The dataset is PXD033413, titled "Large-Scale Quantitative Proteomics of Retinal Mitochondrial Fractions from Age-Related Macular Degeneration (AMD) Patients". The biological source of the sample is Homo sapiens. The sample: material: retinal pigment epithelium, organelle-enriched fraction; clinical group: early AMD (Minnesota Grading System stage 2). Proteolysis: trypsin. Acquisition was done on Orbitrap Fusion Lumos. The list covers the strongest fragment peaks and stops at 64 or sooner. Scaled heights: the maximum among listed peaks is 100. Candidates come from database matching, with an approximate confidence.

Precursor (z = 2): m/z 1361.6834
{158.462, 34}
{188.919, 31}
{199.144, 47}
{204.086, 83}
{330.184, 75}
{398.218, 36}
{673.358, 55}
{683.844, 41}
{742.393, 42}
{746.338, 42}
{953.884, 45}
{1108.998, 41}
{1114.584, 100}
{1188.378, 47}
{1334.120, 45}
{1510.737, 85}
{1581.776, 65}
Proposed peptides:
- VVMITGDNPLTAC(cam)HVAQELHFIEK | 0.90
Molecular formula: C120H192N32O36S2 | Calculated monoisotopic mass: 2721.3618 Da | Matched intensity: 51% | Cleavages seen: 6 of 23 | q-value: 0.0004 | From protein: Endoplasmic reticulum transmembrane helix translocase (ATP13A1, Q9HD20) | Position in protein: 743-766 | Organism: Homo sapiens | Observed mass: 2721.352 Da
Ions assigned: {"b2+": 199.144, "b3+": 330.184, "int(LHF)": 398.218, "y5+": 673.358, "y9+": 1114.584, "y12+": 1510.737, "y13+": 1581.776}